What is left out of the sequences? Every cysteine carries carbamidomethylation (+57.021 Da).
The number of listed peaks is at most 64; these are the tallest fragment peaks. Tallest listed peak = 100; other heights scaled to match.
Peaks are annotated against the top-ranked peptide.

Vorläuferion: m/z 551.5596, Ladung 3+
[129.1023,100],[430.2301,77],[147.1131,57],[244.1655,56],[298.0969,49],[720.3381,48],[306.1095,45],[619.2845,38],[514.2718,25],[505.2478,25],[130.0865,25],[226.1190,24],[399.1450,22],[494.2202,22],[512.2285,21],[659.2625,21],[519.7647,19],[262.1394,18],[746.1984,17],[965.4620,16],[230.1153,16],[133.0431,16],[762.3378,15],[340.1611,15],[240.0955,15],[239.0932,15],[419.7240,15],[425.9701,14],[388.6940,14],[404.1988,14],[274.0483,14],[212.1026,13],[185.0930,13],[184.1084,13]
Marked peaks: 147.1131: y(1), 244.1655: y(2), 404.1988: y(3), 505.2478: y(4), 619.2845: y(5), 720.3381: y(6), 298.0969: b(2), 399.1450: b(3), 512.2285: b(4), 659.2625: b(5), 129.1023: y(1)-18, 130.0865: y(1)-17, 494.2202: b(4)-18, 133.0431: a(1)
Plausible peptides:
  CHTIM(ox)NCTNTCPK (0.99)
Calculated monoisotopic mass: 1651.6575 Da | Cleavages seen: 10 of 12 | Neutral mass: 1651.657 Da

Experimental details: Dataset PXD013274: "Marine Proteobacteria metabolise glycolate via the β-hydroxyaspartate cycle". Sample source (organism): Paracoccus denitrificans PD1222. Enzyme used for proteolysis: trypsin. These spectra were measured on Q Exactive.